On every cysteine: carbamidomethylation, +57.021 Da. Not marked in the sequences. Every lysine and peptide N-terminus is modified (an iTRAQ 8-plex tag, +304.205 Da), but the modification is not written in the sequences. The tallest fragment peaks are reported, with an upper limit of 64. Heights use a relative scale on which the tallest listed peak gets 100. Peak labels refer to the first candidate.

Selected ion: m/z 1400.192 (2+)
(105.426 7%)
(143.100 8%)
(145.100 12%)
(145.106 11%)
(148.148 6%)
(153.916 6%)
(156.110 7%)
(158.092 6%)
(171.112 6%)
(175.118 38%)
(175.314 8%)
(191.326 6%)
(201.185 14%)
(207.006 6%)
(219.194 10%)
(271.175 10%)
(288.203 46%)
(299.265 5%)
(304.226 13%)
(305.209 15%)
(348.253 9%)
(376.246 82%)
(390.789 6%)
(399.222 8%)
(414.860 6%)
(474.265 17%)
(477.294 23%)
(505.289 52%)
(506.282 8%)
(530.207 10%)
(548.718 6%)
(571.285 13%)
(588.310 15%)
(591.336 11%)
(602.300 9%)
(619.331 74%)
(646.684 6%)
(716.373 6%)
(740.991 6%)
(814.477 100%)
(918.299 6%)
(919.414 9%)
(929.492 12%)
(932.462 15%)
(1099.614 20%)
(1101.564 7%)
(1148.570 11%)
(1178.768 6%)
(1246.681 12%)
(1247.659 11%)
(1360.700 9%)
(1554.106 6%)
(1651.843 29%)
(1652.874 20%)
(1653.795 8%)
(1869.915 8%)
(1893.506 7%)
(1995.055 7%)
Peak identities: y1-NH3 = 158.092, internal-GL = 171.112, y1 = 175.118, y2-NH3 = 271.175, y2 = 288.203, tag ion = 305.209, a1 = 348.253, b1 = 376.246, internal-GLDL = 399.222, y4 = 474.265, a2 = 477.294, b2 = 505.289, internal-PTDTD = 530.207, y5-NH3 = 571.285, y5 = 588.310, a3 = 591.336, b3-NH3 = 602.300, b3 = 619.331, y7 = 814.477, y8 = 929.492, b6 = 932.462, y10 = 1099.614, y11 = 1246.681, y12 = 1360.700, y14 = 1651.843
Putative peptide: AENPTDTDYQNFGLDLINGEIR, probability 0.99
Molecular formula: C114[13C]7H187N32[15N]O43
Matched intensity: 70%
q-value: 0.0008
Taxon: Phaeodactylum tricornutum
Measured neutral mass: 2798.369 Da
Order not fixed by the main ion series: P4-D6, T7-D8, Y9-Q10, G13-L14, G19-E20

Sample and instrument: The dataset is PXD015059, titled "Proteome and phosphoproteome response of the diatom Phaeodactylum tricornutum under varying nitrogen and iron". The biological source of the sample is Phaeodactylum tricornutum. The digest was prepared with trypsin. The instrument was LTQ Orbitrap Velos.